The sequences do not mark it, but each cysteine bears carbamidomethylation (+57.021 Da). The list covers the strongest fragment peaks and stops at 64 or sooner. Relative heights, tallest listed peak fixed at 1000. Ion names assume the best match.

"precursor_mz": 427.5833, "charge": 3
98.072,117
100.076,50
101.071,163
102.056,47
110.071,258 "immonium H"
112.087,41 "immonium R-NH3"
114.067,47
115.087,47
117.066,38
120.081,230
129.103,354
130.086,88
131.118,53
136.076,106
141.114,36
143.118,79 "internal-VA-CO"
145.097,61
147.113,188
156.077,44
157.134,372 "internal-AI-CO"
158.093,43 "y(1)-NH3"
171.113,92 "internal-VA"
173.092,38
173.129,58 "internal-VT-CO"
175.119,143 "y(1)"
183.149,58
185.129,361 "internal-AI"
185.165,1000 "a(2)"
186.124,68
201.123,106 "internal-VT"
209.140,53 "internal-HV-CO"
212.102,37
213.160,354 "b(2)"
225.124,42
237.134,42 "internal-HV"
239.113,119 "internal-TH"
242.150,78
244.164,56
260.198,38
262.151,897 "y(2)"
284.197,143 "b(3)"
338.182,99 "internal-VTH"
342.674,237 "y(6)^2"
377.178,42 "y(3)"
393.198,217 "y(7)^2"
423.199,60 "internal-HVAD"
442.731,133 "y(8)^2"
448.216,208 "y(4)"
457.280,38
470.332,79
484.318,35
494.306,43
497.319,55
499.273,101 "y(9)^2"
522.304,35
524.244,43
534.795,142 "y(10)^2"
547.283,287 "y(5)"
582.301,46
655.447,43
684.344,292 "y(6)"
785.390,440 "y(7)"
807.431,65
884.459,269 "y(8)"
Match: LVAIVTHVADSR (confident)
Modified residues: none | Calculated mass: 1279.7248 Da | Bonds covered: 10 of 11 | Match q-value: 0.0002 | Source protein: O-acetylhomoserine aminocarboxypropyltransferase/cysteine synthase (ANACAC_00291, B0M9R8) | Location: 363-374 | Precursor neutral mass: 1279.728 Da | Order not shown by the fragments: L1-V2

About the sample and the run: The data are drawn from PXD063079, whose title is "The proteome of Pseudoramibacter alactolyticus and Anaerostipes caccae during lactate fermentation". Species listed for the study: Anaerostipes caccae and Pseudoramibacter alactolyticus. Sample conditions: material: cells; time: mid-exponential phase. Cleaved with trypsin. Spectra were acquired by HCD fragmentation; the instrument was Q Exactive.